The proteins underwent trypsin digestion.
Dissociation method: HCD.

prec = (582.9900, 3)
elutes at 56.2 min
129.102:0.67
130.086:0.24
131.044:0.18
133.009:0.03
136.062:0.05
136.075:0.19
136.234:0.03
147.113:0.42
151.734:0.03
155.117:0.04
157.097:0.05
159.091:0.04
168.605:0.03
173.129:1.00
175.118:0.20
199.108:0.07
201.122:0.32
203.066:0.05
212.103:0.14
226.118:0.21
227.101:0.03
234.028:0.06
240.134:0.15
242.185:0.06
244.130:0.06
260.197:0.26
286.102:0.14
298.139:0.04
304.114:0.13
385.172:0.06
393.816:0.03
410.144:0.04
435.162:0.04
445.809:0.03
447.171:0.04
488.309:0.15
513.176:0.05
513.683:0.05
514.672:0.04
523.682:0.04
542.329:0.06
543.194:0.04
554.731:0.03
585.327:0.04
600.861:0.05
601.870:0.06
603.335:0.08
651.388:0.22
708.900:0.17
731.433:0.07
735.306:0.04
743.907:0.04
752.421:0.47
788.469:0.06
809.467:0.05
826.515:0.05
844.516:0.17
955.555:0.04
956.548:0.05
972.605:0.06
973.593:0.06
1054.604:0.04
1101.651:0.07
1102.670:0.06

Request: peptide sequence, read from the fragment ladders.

The precursor appears at m/z 582.9900 with charge 3+; its neutral mass is 1745.948 Da.

y ions read from the C-terminal end; the starting point is water plus a proton (19.018):
y1 147.113: +128.095 = K
y2 260.197: +113.084 = L/I
y4 488.309: +228.112 = possibly D + L/I, or E + V, or M + P (order not shown)
y5 603.335: +115.026 = D
y6 731.433: +128.098 = K
y7 844.516: +113.083 = L/I
y8 972.605: +128.089 = K
y9 1101.651: +129.046 = E
Delta (MH+ - last y): 645.30 = a gap that this step does not resolve

b ladder from the N-terminus, baseline proton = 1.007:
b1 131.044: +130.037 = S with the terminal +43.01
b2 244.130: +113.086 = L/I

b 244.130 plus y 1101.651 differs from the neutral mass plus two protons by 402.18 = a gap that this step does not resolve

What the steps support is [Carbamyl]-SL[402.18]EKLKD[228.112]LK; they leave the rest open. L = Leu or Ile.

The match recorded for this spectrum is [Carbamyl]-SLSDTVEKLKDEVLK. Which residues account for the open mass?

SDTV accounts for the 402.18 gap (calc. 402.175).
EV accounts for the 228.112 gap (calc. 228.111).
Its calculated mass is 1745.941 Da, and the precursor gives 1745.948.

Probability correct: 99%
Explained peaks:
129.102,y1-H2O
130.086,y1-NH3
131.044,b1
147.113,y1
173.129,internal-LS-CO
201.122,internal-LS
203.066,internal-SD
226.118,b2-H2O
242.185,y2-H2O
244.130,b2
260.197,y2
286.102,internal-SDT-H2O
304.114,internal-SDT
488.309,y4
542.329,y9-H2O++
585.327,y5-H2O
600.861,y10++
603.335,y5
651.388,y11++
708.900,y12++
731.433,y6
743.907,y13-NH3++
752.421,y13++
844.516,y7
972.605,y8
1101.651,y9